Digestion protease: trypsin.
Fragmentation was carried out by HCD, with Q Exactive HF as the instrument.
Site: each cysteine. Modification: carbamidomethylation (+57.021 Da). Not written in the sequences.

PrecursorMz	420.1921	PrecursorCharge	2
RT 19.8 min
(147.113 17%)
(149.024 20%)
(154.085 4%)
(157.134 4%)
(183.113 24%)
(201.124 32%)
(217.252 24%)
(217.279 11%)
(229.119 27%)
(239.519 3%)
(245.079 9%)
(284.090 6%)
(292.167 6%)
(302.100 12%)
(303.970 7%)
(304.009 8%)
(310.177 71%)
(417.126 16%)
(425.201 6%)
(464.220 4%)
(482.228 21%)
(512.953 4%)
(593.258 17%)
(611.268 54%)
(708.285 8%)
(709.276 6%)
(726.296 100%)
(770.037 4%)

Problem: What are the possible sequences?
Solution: LDEGDYK
Match confidence: confident

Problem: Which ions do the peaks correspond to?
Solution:
147.113 y1
310.177 y2
425.201 y3
482.228 y4
611.268 y5
726.296 y6
229.119 b2
292.167 y2-H2O
464.220 y4-H2O
593.258 y5-H2O
708.285 y6-H2O
709.276 y6-NH3
201.124 a2
245.079 int(DE)
284.090 int(DEG-H2O)
302.100 int(DEG)
417.126 int(DEGD)

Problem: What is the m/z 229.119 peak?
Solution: The signal at m/z 229.119 is annotated b2: the first 2 residues (LD), charge 1+.